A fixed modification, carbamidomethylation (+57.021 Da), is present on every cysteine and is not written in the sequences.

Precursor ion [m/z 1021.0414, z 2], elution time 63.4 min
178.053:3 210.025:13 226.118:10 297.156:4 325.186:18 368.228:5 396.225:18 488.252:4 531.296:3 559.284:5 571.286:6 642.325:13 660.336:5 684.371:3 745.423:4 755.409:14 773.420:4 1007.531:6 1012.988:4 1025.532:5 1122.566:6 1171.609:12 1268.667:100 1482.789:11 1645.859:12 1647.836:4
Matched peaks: {"y10": 1171.609, "y11": 1268.667, "y13": 1482.789, "y14": 1645.859, "b3": 297.156, "b4": 396.225, "b5": 559.284, "b6": 660.336, "b7": 773.420, "b6-18": 642.325, "b7-18": 755.409, "a4": 368.228, "a5": 531.296, "a7": 745.423, "int(PQ)": 226.118, "int(PQV)": 325.186, "int(PQVY)": 488.252}
Peptide: APQVYTIPPPKEQMAKDK [high]
Bond coverage: 6 of 17
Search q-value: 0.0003
Precursor neutral mass: 2040.068 Da
Order not shown by the fragments: A1-Q3, P9-K18

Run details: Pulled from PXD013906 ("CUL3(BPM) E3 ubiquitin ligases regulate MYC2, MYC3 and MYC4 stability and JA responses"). The analysed material came from Arabidopsis thaliana. Enzyme: trypsin. The spectra were recorded on Q Exactive.